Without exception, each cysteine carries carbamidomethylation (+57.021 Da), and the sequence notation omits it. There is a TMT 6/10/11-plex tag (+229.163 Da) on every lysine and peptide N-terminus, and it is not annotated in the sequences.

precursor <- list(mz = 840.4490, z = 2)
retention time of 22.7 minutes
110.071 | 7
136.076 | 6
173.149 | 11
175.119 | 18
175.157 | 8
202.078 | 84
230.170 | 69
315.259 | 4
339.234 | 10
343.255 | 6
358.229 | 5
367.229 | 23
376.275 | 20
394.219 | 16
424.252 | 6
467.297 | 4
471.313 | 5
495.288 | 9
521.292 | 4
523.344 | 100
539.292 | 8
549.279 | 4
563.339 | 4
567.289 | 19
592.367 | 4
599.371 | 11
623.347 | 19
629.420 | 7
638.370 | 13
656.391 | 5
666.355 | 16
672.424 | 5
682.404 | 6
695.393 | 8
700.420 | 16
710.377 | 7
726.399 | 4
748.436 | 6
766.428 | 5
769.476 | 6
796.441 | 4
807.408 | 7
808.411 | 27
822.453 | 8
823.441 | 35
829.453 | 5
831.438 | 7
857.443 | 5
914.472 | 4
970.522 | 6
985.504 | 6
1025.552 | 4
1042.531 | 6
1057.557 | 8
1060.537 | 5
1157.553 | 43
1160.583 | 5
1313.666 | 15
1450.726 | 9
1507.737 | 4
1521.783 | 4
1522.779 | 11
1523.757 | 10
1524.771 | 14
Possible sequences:
  HGAQSFGAGN[+0.9840]FK	99%
Mods: deamidation on N10 | Molecular formula: C70[13C]8H116N18[15N]2O21 | Calculated monoisotopic mass: 1678.8833 Da | Explained intensity: 49% | Cleavages seen: 11 of 11 | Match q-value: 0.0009 | Neutral mass: 1678.883 Da
Marked peaks:
110.071 | 7 [immonium H]
136.076 | 6 [?]
173.149 | 11 [?]
175.119 | 18 [?]
175.157 | 8 [?]
202.078 | 84 [?]
230.170 | 69 [tag ion]
315.259 | 4 [?]
339.234 | 10 [a1+]
343.255 | 6 [?]
358.229 | 5 [?]
367.229 | 23 [b1+]
376.275 | 20 [y1+]
394.219 | 16 [?]
424.252 | 6 [b2+]
467.297 | 4 [a3+]
471.313 | 5 [?]
495.288 | 9 [b3+]
521.292 | 4 [?]
523.344 | 100 [y2+]
539.292 | 8 [?]
549.279 | 4 [?]
563.339 | 4 [?]
567.289 | 19 [?]
592.367 | 4 [?]
599.371 | 11 [?]
623.347 | 19 [b4+]
629.420 | 7 [?]
638.370 | 13 [y3+]
656.391 | 5 [?]
666.355 | 16 [?]
672.424 | 5 [?]
682.404 | 6 [?]
695.393 | 8 [y4+]
700.420 | 16 [?]
710.377 | 7 [b5+]
726.399 | 4 [?]
748.436 | 6 [?]
766.428 | 5 [y5+]
769.476 | 6 [?]
796.441 | 4 [?]
807.408 | 7 [?]
808.411 | 27 [?]
822.453 | 8 [?]
823.441 | 35 [?]
829.453 | 5 [a6+]
831.438 | 7 [prec-H2O++]
857.443 | 5 [b6+]
914.472 | 4 [b7+]
970.522 | 6 [y7+]
985.504 | 6 [b8+]
1025.552 | 4 [?]
1042.531 | 6 [b9+]
1057.557 | 8 [y8+]
1060.537 | 5 [?]
1157.553 | 43 [b10+]
1160.583 | 5 [?]
1313.666 | 15 [y11+]
1450.726 | 9 [?]
1507.737 | 4 [?]
1521.783 | 4 [?]
1522.779 | 11 [?]
1523.757 | 10 [?]
1524.771 | 14 [?]

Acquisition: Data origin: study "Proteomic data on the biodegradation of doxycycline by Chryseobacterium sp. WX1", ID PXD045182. The analysed material came from Chryseobacterium sp. P567. Recorded for this sample: strain: WX1; material: cells; time: 24 h; medium: doxycycline degradation medium. Peptides were produced with trypsin as the protease. The mass spectrometer used was Orbitrap Exploris 480, with HCD as the fragmentation method.